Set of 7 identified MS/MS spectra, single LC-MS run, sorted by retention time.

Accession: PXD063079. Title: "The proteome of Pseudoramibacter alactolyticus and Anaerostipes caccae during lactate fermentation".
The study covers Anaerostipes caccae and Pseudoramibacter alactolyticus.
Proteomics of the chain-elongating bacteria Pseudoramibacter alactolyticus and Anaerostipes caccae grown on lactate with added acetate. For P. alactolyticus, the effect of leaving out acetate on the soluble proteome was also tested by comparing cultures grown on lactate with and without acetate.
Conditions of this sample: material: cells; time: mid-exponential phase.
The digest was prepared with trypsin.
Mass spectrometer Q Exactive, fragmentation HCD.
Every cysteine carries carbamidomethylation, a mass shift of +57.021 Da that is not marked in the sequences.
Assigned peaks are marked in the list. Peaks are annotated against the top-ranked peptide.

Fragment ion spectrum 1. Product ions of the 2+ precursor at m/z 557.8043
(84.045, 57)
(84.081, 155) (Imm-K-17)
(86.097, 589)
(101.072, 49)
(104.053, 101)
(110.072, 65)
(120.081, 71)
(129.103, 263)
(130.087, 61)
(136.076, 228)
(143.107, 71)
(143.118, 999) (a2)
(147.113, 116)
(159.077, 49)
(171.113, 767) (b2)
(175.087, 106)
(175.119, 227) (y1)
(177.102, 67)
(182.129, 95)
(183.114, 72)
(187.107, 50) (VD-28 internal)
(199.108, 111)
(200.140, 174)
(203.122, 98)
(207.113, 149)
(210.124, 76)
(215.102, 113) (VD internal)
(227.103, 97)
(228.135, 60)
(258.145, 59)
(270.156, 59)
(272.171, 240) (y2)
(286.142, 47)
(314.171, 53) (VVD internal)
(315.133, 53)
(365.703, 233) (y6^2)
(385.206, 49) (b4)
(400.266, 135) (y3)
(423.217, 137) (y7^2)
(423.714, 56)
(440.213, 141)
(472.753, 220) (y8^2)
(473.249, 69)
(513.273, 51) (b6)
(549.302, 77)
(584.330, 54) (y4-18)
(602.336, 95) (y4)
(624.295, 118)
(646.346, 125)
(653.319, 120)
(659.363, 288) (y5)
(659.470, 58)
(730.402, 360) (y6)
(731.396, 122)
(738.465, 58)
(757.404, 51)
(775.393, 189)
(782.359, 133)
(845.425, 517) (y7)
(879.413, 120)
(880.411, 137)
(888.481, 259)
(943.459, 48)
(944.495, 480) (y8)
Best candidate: AVVDAGW(ox)KPR
Match probability: 90%

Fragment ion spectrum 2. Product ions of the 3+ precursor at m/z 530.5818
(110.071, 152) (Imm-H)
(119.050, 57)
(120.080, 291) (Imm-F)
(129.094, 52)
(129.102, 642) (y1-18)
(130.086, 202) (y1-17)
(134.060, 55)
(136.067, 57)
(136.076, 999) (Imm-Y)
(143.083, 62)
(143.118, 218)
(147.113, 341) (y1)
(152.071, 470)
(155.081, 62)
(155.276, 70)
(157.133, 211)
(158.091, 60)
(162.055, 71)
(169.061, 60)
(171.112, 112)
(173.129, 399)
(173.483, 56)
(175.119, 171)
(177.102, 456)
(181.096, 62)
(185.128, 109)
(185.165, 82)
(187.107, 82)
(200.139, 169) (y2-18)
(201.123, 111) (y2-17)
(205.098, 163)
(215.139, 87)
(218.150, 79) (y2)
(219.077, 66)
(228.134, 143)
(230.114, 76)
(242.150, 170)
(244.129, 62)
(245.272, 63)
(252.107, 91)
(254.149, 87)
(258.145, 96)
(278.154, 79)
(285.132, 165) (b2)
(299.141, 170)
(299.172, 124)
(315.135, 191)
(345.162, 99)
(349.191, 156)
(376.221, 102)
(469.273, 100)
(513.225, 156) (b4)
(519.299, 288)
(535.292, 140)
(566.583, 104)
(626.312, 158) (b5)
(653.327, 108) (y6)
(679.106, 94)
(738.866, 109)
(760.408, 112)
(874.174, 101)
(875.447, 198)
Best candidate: FHNNLYM(ox)ASNYAK at M+1
Match probability: 99%

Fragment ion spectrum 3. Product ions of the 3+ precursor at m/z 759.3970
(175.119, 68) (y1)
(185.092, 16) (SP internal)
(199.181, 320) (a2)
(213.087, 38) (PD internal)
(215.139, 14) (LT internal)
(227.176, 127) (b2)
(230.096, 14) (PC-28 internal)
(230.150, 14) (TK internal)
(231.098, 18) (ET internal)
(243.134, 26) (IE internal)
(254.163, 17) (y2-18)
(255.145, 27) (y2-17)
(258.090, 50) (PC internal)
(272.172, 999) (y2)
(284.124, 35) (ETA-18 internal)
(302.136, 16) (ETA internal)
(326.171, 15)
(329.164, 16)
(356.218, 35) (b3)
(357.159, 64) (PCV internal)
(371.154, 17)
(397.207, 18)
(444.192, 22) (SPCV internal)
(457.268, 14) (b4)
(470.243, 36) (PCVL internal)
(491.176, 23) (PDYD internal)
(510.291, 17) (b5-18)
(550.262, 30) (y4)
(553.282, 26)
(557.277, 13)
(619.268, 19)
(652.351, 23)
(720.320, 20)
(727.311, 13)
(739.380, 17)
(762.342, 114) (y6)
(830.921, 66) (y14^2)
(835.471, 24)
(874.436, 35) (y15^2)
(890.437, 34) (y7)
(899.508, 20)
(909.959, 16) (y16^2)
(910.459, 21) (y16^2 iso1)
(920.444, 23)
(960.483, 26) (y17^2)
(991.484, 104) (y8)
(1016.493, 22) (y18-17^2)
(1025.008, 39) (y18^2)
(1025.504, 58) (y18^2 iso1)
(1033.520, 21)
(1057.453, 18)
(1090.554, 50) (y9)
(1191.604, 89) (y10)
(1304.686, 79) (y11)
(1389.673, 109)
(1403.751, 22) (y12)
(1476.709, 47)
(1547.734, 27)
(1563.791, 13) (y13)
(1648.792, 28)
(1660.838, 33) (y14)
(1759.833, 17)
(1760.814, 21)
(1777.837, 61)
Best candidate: LIETASPCVLTVTKPDYDPR at M+1
Match probability: 99%

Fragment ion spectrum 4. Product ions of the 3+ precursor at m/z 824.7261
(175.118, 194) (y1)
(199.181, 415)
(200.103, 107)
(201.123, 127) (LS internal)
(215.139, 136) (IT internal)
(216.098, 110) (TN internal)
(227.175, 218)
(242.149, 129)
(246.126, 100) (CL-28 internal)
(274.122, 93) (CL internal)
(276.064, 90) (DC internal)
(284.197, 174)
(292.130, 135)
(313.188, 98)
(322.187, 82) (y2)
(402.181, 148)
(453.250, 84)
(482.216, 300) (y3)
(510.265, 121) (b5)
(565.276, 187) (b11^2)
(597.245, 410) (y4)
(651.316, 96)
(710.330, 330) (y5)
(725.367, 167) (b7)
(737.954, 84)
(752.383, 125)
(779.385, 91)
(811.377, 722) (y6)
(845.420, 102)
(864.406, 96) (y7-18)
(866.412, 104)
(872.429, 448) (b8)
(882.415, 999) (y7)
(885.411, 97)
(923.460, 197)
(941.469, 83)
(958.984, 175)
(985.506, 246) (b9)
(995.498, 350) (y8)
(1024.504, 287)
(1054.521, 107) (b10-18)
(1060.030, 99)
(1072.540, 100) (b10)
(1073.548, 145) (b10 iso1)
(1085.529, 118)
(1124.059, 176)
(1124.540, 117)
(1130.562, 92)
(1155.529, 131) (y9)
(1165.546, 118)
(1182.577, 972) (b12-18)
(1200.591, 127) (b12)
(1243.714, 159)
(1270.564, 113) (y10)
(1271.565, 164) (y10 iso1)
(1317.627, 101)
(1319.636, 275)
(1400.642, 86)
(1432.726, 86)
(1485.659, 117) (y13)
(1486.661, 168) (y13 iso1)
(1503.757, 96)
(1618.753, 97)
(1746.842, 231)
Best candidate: GTTHITNFLSGADCLATIDCFR at M+2
Match probability: 99%

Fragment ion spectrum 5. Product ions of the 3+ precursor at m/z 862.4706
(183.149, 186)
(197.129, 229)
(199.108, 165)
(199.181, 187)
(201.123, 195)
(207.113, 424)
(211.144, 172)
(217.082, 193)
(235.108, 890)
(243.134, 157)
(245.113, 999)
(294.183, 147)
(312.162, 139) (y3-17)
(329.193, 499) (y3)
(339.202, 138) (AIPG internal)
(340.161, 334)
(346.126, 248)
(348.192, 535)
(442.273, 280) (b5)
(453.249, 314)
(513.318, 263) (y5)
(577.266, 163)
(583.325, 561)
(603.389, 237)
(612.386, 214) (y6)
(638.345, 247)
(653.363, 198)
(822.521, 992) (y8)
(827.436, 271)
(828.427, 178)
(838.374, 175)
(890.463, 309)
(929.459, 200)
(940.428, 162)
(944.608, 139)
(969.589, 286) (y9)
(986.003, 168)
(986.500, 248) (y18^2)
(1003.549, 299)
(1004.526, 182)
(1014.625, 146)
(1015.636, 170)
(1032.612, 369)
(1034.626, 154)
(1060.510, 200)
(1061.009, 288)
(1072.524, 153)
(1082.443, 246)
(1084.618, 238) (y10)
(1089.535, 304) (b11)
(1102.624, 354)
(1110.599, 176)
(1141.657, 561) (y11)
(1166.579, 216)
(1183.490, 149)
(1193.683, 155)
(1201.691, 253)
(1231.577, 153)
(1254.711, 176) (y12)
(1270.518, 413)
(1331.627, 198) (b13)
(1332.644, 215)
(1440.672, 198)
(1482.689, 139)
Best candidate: VATGLTADCTVLEIGDFPLVAIPGR
Match probability: 90%

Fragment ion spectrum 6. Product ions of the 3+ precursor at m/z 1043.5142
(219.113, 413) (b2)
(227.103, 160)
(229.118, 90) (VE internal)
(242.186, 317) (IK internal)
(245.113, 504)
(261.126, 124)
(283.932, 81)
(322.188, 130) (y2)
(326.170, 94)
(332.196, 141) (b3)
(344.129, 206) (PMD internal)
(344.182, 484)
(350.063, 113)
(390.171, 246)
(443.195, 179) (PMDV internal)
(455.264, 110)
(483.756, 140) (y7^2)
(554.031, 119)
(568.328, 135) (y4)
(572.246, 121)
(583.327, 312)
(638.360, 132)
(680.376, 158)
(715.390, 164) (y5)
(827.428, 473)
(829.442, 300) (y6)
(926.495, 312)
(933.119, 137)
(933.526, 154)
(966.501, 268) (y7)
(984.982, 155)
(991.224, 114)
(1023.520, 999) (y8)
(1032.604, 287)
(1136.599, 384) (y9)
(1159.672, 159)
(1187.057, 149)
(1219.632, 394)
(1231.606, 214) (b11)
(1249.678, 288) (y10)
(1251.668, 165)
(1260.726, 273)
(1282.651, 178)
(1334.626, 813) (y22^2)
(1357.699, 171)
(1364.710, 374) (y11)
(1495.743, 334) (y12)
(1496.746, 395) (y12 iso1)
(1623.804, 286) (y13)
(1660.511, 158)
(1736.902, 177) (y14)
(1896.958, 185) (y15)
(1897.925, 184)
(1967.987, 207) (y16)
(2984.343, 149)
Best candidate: FAIKPMDVEEACIQMDLLGHNFFVFR at M+1
Match probability: 99%

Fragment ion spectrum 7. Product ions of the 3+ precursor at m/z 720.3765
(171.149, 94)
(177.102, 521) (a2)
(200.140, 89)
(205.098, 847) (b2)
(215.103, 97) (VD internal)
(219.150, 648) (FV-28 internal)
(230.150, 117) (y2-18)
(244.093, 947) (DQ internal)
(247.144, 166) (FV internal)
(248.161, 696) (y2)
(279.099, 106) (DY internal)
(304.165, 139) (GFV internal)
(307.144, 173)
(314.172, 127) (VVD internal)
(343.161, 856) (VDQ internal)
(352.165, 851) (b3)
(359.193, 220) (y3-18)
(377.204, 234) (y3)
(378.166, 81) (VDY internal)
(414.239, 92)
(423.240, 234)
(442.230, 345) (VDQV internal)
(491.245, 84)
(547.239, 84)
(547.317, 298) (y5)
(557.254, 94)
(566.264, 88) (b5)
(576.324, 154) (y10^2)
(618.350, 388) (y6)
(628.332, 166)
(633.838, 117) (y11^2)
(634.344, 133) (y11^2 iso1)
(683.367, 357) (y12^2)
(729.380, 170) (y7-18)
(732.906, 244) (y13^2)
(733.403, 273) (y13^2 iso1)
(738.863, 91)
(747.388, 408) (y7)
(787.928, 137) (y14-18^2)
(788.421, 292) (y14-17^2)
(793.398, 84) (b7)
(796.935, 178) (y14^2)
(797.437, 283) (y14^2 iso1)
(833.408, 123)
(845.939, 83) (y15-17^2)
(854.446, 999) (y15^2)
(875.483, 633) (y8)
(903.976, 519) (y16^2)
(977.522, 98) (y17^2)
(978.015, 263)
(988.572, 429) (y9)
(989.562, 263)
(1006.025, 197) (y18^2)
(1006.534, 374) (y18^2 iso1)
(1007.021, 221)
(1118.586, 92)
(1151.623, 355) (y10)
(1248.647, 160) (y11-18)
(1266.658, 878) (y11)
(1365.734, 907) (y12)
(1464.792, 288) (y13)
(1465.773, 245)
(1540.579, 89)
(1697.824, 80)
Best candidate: FGFVDQVVDYLKEAGIETK at M+1
Match probability: 99%